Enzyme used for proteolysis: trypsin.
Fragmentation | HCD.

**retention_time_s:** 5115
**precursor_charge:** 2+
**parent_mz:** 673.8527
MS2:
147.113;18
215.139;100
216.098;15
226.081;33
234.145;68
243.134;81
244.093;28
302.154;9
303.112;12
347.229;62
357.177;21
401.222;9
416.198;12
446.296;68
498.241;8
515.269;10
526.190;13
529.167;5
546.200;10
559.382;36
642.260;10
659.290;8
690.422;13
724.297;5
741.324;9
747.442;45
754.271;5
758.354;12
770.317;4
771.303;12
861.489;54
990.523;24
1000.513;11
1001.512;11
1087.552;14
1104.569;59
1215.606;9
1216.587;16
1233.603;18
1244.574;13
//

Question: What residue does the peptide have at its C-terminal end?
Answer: Lysine (K).

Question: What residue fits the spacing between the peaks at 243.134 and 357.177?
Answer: With a residue mass of 114.043, asparagine (N) matches the gap of 114.043.

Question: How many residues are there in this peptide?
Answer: It contains 12 residues.

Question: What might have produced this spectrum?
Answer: IENENGMIVLSK
Match confidence: 99%

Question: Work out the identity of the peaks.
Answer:
* 147.113 = y1+
* 215.139 = a2+
* 216.098 = internal-EN-CO
* 226.081 = internal-EN-H2O
* 234.145 = y2+
* 243.134 = b2+
* 244.093 = internal-EN
* 302.154 = internal-GMI
* 303.112 = internal-NGM
* 347.229 = y3+
* 357.177 = b3+
* 401.222 = internal-GMIV
* 416.198 = internal-NGMI
* 446.296 = y4+
* 559.382 = y5+
* 690.422 = y6+
* 747.442 = y7+
* 770.317 = b7-H2O+
* 771.303 = b7-NH3+
* 861.489 = y8+
* 990.523 = y9+
* 1087.552 = y10-NH3+
* 1104.569 = y10+
* 1215.606 = y11-H2O+
* 1216.587 = y11-NH3+
* 1233.603 = y11+

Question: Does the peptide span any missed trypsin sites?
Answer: None.